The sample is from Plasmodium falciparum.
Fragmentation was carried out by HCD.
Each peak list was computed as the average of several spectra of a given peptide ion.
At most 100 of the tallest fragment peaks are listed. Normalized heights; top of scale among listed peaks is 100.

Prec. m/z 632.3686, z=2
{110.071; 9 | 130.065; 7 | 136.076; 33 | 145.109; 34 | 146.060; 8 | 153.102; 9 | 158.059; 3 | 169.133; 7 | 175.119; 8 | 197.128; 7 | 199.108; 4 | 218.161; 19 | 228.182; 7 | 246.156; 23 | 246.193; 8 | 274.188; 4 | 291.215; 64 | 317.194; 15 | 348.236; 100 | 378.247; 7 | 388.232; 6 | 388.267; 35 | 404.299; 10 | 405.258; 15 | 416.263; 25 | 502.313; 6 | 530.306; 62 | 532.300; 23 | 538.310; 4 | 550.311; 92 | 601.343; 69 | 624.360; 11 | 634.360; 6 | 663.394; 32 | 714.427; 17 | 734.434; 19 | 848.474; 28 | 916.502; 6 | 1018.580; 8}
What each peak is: 291.215 y1 +K[iTRAQ4plex], 348.236 y2 +G, 550.311 y3 +W[Oxidation], 663.394 y4 +L, 734.434 y5 +A, 848.474 y6 +N, 1018.580 y8 +AV, 246.156 b1 +[iTRAQ4plex]-T, 317.194 b2 +A, 416.263 b3 +V, 530.306 b4 +N, 601.343 b5 +A, 714.427 b6 +L, 916.502 b7 +W[Oxidation], 274.188 y1-NH3, 532.300 y3-H2O, 218.161 a1, 388.267 a3, 502.313 a4, 145.109 tag ion
Proposed peptides: {"[iTRAQ4plex]-TAVNALW[Oxidation]GK[iTRAQ4plex]": "confident, 99%"}
Modifications: an iTRAQ 4-plex tag on the N-terminus, oxidation on W7 and an iTRAQ 4-plex tag on K9
Calculated mass: 1262.7227 Da
Residues whose order the peaks leave open: none